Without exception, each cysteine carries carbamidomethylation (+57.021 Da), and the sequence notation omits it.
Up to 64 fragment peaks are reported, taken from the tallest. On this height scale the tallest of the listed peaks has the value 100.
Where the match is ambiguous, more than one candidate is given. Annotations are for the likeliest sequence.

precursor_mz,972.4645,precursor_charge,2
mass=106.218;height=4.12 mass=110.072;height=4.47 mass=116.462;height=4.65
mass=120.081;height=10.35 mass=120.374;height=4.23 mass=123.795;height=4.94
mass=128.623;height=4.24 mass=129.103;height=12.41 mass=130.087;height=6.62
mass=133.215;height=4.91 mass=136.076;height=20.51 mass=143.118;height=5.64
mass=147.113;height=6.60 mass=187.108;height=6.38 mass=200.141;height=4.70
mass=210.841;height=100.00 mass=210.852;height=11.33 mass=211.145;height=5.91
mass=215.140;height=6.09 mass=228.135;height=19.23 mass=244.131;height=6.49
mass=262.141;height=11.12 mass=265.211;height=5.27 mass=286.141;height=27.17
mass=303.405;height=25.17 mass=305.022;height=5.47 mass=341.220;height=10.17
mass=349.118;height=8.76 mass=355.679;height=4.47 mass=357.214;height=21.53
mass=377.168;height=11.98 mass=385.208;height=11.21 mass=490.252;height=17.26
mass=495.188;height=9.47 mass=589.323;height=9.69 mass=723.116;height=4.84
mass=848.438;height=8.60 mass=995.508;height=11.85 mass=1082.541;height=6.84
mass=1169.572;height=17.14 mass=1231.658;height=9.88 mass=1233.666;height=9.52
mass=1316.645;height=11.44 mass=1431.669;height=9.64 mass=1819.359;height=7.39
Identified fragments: Imm-F at 120.081, y1-H2O at 129.103, y1-NH3 at 130.087, a2 at 143.118, y1 at 147.113, y2-H2O at 244.131, y2 at 262.141, b3 at 286.141, a4 at 357.214, y3 at 377.168, b4 at 385.208, y4 at 490.252, y5 at 589.323, y8 at 848.438, y9 at 995.508, y10 at 1082.541, y11 at 1169.572, y12 at 1316.645, y13 at 1431.669
Candidates, best first: {"IGDVQDFSSFTSAVIDDK": "good"}
Molecular formula: C85H130N20O32; Calculated mass: 1942.9160 Da; Mass error: -0.8 ppm; Matched intensity: 42%; Species: Drosophila melanogaster; Measured neutral mass: 1942.914 Da; Order taken from the database: I1-D3, T11-A13

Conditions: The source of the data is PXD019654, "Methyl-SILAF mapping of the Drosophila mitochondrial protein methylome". Derived from Drosophila melanogaster. The peptides come from proteins digested with trypsin. For these spectra the fragmentation method was HCD.